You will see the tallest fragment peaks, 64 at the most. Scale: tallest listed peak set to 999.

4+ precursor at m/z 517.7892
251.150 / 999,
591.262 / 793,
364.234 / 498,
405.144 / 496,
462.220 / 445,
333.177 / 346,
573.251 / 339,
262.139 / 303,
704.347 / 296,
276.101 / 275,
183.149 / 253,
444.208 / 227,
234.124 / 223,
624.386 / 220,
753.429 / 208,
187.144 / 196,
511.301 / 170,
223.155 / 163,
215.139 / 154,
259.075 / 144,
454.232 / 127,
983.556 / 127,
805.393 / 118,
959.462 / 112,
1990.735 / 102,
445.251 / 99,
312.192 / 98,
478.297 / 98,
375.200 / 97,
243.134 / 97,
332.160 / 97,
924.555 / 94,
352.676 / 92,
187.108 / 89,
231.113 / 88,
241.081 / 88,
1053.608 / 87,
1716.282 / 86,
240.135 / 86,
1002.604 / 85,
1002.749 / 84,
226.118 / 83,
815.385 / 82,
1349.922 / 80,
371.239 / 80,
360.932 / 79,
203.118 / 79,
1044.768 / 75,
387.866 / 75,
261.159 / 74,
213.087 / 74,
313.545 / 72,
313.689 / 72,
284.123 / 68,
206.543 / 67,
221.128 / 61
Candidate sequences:
#1 LHLFIEKPITATLEEADK, near certain
Theoretical neutral mass: 2067.1252 Da; Intensity explained: 60%; Bond coverage: 11 of 17; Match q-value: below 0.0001; Source protein: Oxidoreductase, Gfo/Idh/MocA family (CT0991, Q8KDQ4); Position in protein: 88-105; Protein's organism: Chlorobaculum tepidum; Precursor neutral mass: 2067.128 Da; Order not fixed by the main ion series: L1-H2, K7-A11, D17-K18
Peak identities: y2 (262.139), y3 (333.177), y4 (462.220), y5 (591.262), y6 (704.347), y6 2+ (352.676), y7 (805.393), b2 (251.150), b3 (364.234), b4 (511.301), b5 (624.386), b6 (753.429), y4-H2O (444.208), y5-H2O (573.251), y9-H2O (959.462), a2 (223.155), internal IT-CO (187.144), internal IT (215.139), internal IE (243.134), internal LF (261.159), internal PIT (312.192)

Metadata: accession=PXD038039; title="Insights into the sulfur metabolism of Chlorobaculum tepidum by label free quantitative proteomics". Organism(s): Chlorobaculum tepidum TLS. Recorded for this sample: material: whole cell lysate; time: 20 hours post incubation. Enzymatic digestion was performed using trypsin. Tandem mass spectra were obtained by HCD.